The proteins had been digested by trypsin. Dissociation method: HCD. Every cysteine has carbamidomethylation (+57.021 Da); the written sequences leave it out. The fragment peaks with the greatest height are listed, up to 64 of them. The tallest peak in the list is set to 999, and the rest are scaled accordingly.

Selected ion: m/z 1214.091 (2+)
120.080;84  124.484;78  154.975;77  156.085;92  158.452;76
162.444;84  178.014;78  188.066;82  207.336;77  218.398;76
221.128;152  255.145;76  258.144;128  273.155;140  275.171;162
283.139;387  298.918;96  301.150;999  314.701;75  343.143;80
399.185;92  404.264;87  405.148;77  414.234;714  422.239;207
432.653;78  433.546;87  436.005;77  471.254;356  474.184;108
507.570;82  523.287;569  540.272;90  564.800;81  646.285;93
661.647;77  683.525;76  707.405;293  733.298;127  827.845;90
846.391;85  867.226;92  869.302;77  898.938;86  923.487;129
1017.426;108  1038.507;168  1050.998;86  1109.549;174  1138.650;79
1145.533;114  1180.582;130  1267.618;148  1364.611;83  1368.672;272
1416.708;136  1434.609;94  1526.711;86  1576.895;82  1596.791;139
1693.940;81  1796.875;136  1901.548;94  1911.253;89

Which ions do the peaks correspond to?
* 275.171 = y2
* 422.239 = y3
* 523.287 = y4
* 707.405 = y6
* 923.487 = y8
* 1038.507 = y9
* 1109.549 = y10
* 1180.582 = y11
* 1267.618 = y12
* 1368.672 = y13
* 1596.791 = y15
* 1796.875 = y17
* 898.938 = y17++
* 188.066 = b2
* 301.150 = b3
* 414.234 = b4
* 471.254 = b5
* 258.144 = y2-NH3
* 283.139 = b3-H2O
* 273.155 = a3
* 120.080 = imm F

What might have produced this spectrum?
[+43.0058]-GSLLGCSIDITSAADSEAITFQK
Assignment confidence: firm, 99%

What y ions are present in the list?
y2, y3, y4, y6, y8, y9, y10, y11, y12, y13, y15 and y17.

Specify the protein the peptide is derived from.
Calpain-2 catalytic subunit (CAPN2, P17655), residues 235 to 257.